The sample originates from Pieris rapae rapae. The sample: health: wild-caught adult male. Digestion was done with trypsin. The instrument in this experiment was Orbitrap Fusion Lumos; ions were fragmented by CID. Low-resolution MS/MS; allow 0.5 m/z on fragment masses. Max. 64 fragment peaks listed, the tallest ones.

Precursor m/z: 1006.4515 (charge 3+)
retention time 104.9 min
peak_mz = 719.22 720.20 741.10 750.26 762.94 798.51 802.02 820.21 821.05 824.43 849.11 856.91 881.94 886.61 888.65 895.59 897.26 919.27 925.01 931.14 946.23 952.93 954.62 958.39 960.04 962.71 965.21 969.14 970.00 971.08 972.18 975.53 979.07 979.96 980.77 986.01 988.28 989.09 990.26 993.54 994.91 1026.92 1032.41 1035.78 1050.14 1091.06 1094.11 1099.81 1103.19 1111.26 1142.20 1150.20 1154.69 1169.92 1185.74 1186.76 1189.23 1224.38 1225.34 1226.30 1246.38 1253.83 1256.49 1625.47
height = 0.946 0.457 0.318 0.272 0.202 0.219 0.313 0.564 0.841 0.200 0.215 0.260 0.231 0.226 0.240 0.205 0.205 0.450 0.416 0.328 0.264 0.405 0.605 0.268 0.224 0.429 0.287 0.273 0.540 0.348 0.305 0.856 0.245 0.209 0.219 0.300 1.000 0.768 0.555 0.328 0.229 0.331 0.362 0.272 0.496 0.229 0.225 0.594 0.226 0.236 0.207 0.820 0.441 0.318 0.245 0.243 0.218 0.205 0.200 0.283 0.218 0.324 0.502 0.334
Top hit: QGDDGDNFYVIEN[Deamidated]GVFDVLVTGDDGVEK - 0.70
Precursor neutral mass: 3016.333 Da
Ion assignments: y7 719.22; b21++ 1150.20; b20++ 1099.81; y8 820.21; b19++ 1050.14; y7 iso1 720.20; y9 919.27; y10 1032.41; b18++ 993.54; b10 1111.26; b16++ 886.61; y12 1246.38; b8 849.11; y17++ 897.26; b11 1224.38; b11 iso1 1225.34